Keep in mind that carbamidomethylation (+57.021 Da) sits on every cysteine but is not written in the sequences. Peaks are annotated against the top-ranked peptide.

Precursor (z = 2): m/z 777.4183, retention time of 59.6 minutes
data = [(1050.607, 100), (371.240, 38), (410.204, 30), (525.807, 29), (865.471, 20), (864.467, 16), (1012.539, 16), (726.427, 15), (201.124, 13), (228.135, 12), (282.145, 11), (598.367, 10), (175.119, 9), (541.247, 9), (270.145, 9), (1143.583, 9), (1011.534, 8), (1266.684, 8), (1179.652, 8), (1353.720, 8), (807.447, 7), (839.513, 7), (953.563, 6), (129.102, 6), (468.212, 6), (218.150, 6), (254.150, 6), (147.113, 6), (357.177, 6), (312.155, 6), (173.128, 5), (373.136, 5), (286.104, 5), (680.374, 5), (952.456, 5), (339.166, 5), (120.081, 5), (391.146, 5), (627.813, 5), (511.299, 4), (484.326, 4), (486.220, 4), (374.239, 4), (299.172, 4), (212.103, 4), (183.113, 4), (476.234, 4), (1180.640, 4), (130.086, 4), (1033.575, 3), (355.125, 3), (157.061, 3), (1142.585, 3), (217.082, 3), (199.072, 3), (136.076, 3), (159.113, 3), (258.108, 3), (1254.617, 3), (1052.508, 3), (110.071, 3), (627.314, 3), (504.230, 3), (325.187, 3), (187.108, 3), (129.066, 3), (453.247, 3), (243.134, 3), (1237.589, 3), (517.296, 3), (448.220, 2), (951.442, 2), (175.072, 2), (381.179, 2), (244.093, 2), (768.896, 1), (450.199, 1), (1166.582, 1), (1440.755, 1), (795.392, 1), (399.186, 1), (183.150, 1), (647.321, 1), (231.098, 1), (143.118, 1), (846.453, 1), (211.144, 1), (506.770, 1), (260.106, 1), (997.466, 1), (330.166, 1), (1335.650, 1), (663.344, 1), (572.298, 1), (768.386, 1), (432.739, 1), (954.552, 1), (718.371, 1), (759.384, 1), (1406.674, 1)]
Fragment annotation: y1 at 175.119, y3 at 371.240, y4 at 484.326, y5 at 598.367, y6 at 726.427, y7 at 839.513, y8 at 953.563, y9 at 1050.607, y9^2+ at 525.807, y10 at 1179.652, y11 at 1266.684, y12 at 1353.720, y13 at 1440.755, b2 at 201.124, b5 at 504.230, y9-NH3 at 1033.575, y9-NH3^2+ at 517.296, b2-H2O at 183.113, b3-H2O at 270.145, b4-H2O at 357.177, b5-H2O at 486.220, b10-H2O at 1052.508, b11-NH3 at 1166.582, a2 at 173.128, a5 at 476.234, int(SS-H2O) at 157.061, int(SS) at 175.072, int(IP-CO) at 183.150, int(SE-H2O) at 199.072, int(IP) at 211.144, int(PN) at 212.103, int(SE) at 217.082, int(NL) at 228.135, int(PNL) at 325.187, int(SSSE) at 391.146, int(PNLQ) at 453.247, int(PNLQNI) at 680.374
Leading candidate: LSSSEPNLQNIPVR
Confidence: 0.99
PTMs: none
Monoisotopic mass: 1552.8209 Da
Bonds covered: 12 of 13
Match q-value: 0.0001
Measured neutral mass: 1552.822 Da
Order not shown by the fragments: P12-V13

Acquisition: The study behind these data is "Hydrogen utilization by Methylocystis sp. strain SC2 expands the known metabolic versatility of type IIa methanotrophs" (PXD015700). Sample source (organism): Methylocystis hydrogenophila. Conditions of this sample: strain: SC2; material: cells. Protease used: trypsin. The mass spectrometer used for acquisition was Q Exactive.